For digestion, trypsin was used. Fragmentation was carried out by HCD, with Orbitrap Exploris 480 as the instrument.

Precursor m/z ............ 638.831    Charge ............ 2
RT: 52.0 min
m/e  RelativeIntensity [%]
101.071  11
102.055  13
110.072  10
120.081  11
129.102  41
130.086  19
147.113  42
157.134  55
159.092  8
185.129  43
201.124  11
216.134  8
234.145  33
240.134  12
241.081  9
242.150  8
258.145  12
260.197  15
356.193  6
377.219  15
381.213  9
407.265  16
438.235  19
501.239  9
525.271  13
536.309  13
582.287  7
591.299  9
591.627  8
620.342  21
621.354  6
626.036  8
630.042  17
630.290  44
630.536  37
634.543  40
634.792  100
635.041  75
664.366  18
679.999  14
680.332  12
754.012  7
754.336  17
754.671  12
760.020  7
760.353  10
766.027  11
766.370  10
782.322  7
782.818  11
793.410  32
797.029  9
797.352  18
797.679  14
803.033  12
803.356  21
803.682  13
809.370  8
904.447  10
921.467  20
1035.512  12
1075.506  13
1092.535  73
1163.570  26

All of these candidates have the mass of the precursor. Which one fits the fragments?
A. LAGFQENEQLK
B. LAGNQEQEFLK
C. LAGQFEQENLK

B.

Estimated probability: 0.99
Peak assignments:
1092.535,y9
157.134,a2
185.129,b2
147.113,y1
129.102,y1-H2O
793.410,y6
1163.570,y10
921.467,y7
130.086,y1-NH3
664.366,y5
407.265,y3
260.197,y2
1075.506,y9-NH3
102.055,immonium E
536.309,y4
1035.512,y8
120.081,immonium F
101.071,immonium Q
904.447,y7-NH3
242.150,b3
582.287,y10²⁺
356.193,b4